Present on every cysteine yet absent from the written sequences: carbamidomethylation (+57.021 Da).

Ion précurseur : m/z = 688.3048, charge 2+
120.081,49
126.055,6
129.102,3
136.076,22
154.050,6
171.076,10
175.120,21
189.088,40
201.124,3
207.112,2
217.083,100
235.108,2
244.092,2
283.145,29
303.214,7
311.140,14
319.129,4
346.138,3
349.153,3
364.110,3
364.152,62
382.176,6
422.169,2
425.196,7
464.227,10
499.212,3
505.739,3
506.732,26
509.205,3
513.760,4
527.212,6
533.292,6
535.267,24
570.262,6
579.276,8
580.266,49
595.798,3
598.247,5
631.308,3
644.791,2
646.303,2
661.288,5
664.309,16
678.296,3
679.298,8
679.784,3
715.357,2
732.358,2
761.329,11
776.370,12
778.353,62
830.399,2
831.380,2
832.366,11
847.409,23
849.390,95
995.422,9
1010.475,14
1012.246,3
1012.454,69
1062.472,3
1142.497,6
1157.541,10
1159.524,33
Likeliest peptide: SEFYAN[Deamidated]EACKR
Reliability: 99%
Mods: deamidation on N6
Elemental formula: C58H86N16O21S
Calculated mass: 1374.5874 Da
Precursor mass error: +5.5 ppm
Bonds covered: 7 of 10
Explained peaks:
- 175.120: y1
- 303.214: y2
- 778.353: y6
- 849.390: y7
- 425.196: y7++
- 1012.454: y8
- 506.732: y8++
- 1159.524: y9
- 580.266: y9++
- 644.791: y10++
- 217.083: b2
- 364.152: b3
- 527.212: b4
- 598.247: b5
- 646.303: y5-NH3
- 761.329: y6-NH3
- 831.380: y7-H2O
- 832.366: y7-NH3
- 995.422: y8-NH3
- 1142.497: y9-NH3
- 346.138: b3-H2O
- 509.205: b4-H2O
- 189.088: a2
- 679.298: p-H2O++
- 679.784: p-NH3++
- 207.112: internal YA-CO
- 235.108: internal YA
- 283.145: internal FY-CO
- 311.140: internal FY
- 382.176: internal FYA
- 120.081: F immonium
- 136.076: Y immonium

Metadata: organism=Homo sapiens. Proteolysis was carried out with trypsin. These are HCD spectra.